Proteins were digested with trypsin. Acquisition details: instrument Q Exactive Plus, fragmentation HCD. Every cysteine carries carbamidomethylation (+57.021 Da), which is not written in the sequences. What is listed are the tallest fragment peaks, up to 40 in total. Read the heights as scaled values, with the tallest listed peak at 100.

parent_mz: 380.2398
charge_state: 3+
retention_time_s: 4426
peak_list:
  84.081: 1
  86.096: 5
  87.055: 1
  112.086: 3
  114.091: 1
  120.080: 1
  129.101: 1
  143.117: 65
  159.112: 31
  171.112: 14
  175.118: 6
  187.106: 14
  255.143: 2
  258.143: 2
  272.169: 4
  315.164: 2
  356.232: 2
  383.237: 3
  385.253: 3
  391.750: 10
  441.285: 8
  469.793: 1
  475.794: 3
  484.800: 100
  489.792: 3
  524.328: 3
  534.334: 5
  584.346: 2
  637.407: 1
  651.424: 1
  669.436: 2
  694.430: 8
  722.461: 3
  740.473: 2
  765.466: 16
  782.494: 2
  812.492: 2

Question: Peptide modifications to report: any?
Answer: No.

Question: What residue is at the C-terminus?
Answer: Residue: arginine (R).

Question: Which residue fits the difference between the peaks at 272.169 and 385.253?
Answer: The gap amounts to 113.084; the matching residue is leucine or isoleucine (L/I) at residue mass 113.084.

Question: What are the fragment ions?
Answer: 175.118 (y1), 272.169 (y2), 385.253 (y3), 356.232 (y6^2+), 782.494 (y7), 391.750 (y7^2+), 441.285 (y8^2+), 484.800 (y9^2+), 534.334 (y10^2+), 171.112 (b2), 258.143 (b3), 255.143 (y2-NH3), 524.328 (y4-NH3), 637.407 (y5-NH3), 694.430 (y6-NH3), 765.466 (y7-NH3), 383.237 (y7-NH3^2+), 475.794 (y9-H2O^2+), 143.117 (a2), 159.112 (internal VS-CO), 187.106 (internal VS), 315.164 (internal SVAG), 86.096 (Imm-L/I), 112.086 (Imm-R-NH3)

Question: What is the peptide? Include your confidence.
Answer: AVSVAGIRIPR
Assignment confidence: high

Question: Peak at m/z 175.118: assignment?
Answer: m/z 175.118 is assigned as y1, that is, the last residue (R), charge 1+.

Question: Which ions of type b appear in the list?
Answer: b2 and b3.

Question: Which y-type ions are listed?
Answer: y1, y2, y3, y6, y7, y8, y9 and y10.